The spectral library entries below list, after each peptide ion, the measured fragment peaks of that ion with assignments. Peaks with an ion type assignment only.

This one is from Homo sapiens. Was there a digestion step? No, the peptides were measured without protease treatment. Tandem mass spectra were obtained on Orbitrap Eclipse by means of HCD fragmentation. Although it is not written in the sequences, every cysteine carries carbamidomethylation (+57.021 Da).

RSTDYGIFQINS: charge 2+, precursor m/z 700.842
120.079, 48% imm F
136.074, 4% imm Y
202.079, 16% y2-18
203.065, 20% y2-17
220.091, 17% y2
228.134, 13% internal IN
276.132, 37% internal FQ
316.150, 10% y3-17
333.172, 8% y3
460.218, 25% b4
461.236, 8% y4
470.730, 12% b8^2
680.301, 28% b6
765.388, 44% a7
793.380, 100% b7
940.451, 39% b8
1068.505, 78% b9
1181.586, 33% b10
P(correct): 99%

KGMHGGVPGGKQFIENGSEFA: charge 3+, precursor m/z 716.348
120.079, 100% imm F
159.089, 12% b3^2
237.121, 29% y2
454.221, 9% b4
511.238, 5% b5
568.271, 9% b6
632.313, 6% b13-18^2
639.335, 14% a7
641.333, 8% b13^2
649.335, 6% b7-18
667.334, 69% b7
683.338, 11% y13-18^2
697.868, 6% b14^2
762.383, 10% b15^2
819.402, 7% b16^2
878.434, 6% b10
882.423, 12% b18-18^2
891.449, 6% b18^2
891.945, 8% b18^2+i
947.452, 21% b19-17^2
955.960, 53% b19^2
P(correct): 99%

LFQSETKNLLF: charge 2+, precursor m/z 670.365
120.079, 98% imm F
166.085, 41% y1
216.097, 7% internal QS
228.134, 7% internal NL
230.149, 10% internal TK
233.163, 78% a2
261.159, 32% b2
276.132, 22% internal FQ
279.169, 29% y2
341.218, 9% internal NLL
345.141, 6% internal QSE
389.219, 19% b3
469.312, 7% internal KNLL
474.744, 14% b8^2
522.773, 6% b9-17^2
531.288, 34% b9^2
605.294, 6% b5
688.329, 8% b6-18
706.342, 8% b6
735.434, 11% y6
834.435, 14% b7
864.484, 10% y7
930.462, 12% b8-18
948.478, 54% b8
951.516, 35% y8
1033.574, 7% a9
1043.549, 9% b9-18
1044.542, 13% b9-17
1061.558, 100% b9
1079.569, 19% y9
1174.644, 14% b10
P(correct): 99%

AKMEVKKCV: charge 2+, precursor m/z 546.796
133.041, 11% imm C(cam)
183.112, 14% b2-17
200.138, 67% b2
260.104, 9% y2-18
278.116, 54% y2
313.170, 12% b3-18
331.177, 24% b3
360.158, 24% internal MEV
406.209, 46% y3
447.231, 21% y7^2
460.218, 15% b4
488.255, 31% b8^2
502.769, 9% y8-17^2
511.277, 29% y8^2
517.272, 9% y4-17
534.300, 44% y4
537.792, 13% prec-18^2
538.280, 13% prec-17^2
616.347, 22% y5-17
633.371, 25% y5
744.411, 11% y6-18
762.407, 32% y6
815.464, 12% b7
875.446, 8% y7-18
893.447, 100% y7
P(correct): 99%